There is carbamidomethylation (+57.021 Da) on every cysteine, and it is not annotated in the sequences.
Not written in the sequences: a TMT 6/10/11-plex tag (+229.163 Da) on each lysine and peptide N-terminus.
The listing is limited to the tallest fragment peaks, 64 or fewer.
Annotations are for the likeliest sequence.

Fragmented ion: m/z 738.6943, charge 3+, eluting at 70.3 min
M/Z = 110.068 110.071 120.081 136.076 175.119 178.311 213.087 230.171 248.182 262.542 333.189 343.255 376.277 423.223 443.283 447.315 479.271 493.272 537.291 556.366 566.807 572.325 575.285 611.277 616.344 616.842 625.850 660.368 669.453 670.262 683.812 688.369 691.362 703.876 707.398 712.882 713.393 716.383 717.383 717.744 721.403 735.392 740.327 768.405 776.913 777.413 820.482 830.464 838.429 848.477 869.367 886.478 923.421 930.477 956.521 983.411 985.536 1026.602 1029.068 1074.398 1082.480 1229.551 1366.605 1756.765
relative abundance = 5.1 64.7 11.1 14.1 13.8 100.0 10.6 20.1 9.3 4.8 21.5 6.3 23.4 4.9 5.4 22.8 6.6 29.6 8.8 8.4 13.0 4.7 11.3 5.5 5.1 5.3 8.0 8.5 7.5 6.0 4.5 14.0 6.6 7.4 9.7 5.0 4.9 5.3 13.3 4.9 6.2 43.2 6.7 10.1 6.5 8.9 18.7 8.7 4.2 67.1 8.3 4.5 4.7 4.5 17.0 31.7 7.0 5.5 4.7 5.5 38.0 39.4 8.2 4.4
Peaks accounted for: 110.071 is imm H, 120.081 is imm F, 136.076 is imm Y, 175.119 is y1, 230.171 is whole tag, 333.189 is y3, 493.272 is b7^2, 537.291 is b3, 566.807 is b8^2, 611.277 is y5, 616.344 is b9^2, 616.842 is b9^2 13C, 683.812 is y11^2, 707.398 is a5, 717.383 is b5-H2O, 735.392 is b5, 740.327 is y6, 820.482 is a6, 830.464 is b6-H2O, 848.477 is b6, 869.367 is y7, 983.411 is y8, 985.536 is b7, 1082.480 is y9, 1229.551 is y10, 1366.605 is y11
Match: YSGPTIHFVNEEYDTGR
Certainty: 0.99
Modified residues: only the fixed ones | Formula: C96[13C]4H145N24[15N]O32 | Error: +0.8 ppm | Matched intensity: 57% | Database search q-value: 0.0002 | From protein: Phosphoribosylglycinamide formyltransferase, chloroplastic (PUR3, P52422) | Location: 214-230 | Species: Arabidopsis thaliana

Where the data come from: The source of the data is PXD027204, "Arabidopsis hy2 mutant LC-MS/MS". Species: Arabidopsis thaliana. Recorded for this sample: strain: Col-4; material: seedlings; genotype: wild type; medium: half-strength Murashige and Skoog, 1% sucrose, agar; fraction: 5. Protein digestion was performed with trypsin. MS instrument: Orbitrap Fusion Lumos | fragmentation: HCD.